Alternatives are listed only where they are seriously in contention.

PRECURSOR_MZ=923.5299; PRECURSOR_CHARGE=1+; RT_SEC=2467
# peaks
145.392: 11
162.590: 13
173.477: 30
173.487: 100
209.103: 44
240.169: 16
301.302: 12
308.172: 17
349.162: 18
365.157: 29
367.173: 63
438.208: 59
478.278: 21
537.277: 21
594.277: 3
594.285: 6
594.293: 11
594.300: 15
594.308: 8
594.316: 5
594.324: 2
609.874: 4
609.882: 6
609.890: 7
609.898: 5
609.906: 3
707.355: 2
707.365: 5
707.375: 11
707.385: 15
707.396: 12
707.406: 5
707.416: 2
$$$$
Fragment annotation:
b3+ +TQH	367.17
b4+ +A	438.21
b5+ +V	537.28
b6+ +G	594.30
b7+ +I	707.39
internal-HAV	308.17
Ranked matches:
1. TQHAVGIVV	confident, 98%
PTMs: none
Formula: C41H70N12O12
Error: -1.1 ppm
Bond coverage: 5 of 8
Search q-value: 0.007
Taxon: Homo sapiens

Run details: The material is from Homo sapiens. Experimental condition: run type: fraction series; strain: SK-N-MC expressing HLA-A*02:01; material: cells; health: Ewing sarcoma; treatment: untreated; extract: HLA class I peptides (bb7.2 immunoprecipitation); fraction: 7. Digestion enzyme: none used. Instrument used: Orbitrap Fusion.